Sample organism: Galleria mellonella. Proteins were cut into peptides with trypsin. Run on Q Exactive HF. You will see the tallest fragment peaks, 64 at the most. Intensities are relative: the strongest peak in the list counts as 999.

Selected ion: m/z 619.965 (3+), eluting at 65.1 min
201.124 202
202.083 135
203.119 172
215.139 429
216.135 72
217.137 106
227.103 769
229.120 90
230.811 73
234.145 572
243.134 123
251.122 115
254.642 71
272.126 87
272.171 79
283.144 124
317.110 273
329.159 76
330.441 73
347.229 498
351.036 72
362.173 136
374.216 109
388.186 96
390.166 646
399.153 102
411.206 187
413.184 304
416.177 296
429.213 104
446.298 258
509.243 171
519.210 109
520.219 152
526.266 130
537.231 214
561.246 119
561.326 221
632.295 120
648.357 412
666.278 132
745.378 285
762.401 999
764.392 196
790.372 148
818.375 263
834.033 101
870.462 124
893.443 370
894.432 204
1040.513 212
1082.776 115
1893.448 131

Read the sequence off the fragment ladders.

With a charge of 3+, the precursor at m/z 619.965 amounts to 1856.873 Da as a neutral molecule.

The y series goes from the C-terminus, and its starting value is water plus a proton (19.018):
y2 234.145: +215.127 = a gap that fits K + S (order open)
y3 347.229: +113.084 = L/I
y4 446.298: +99.069 = V
y5 561.326: +115.028 = D
y6 648.357: +87.031 = S
y7 762.401: +114.044 = N
y8 893.443: +131.042 = M
y9 1040.513: +147.070 = F
Subtracting the last y ion from MH+: 817.37 = an open gap

b fragments, read from the N-terminus, starting with one proton (1.007):
b2 243.134: +242.127 = a gap that fits E + L/I, or K + N (order open)
b3 429.213: +186.079 = W
b4 526.266: +97.053 = P
b6 818.375: +292.109 = a gap that fits E + Y (order open)

These steps get as far as [242.127 Da]WP[292.109 Da]FMNSDVL[215.127 Da], leaving the gaps open. Leu and Ile weigh the same, so both are written L.

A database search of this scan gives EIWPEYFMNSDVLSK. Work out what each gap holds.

- EI: calculated 242.127, observed 242.127
- EY: calculated 292.106, observed 292.109
- SK: calculated 215.127, observed 215.127
The peptide's calculated mass is 1856.865 Da.

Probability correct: 0.99
Fragment annotation:
y2: 234.145
y3: 347.229
y4: 446.298
y5: 561.326
y6: 648.357
y7: 762.401
y8: 893.443
y9: 1040.513
b2: 243.134
b3: 429.213
b4: 526.266
b6: 818.375
y2-H2O: 216.135
y7-NH3: 745.378
b3-H2O: 411.206
a2: 215.139
internal LS: 201.124
internal NS: 202.083
internal PE: 227.103
internal NSD: 317.110
internal PEY: 390.166
internal WPE: 413.184
internal NSDV: 416.177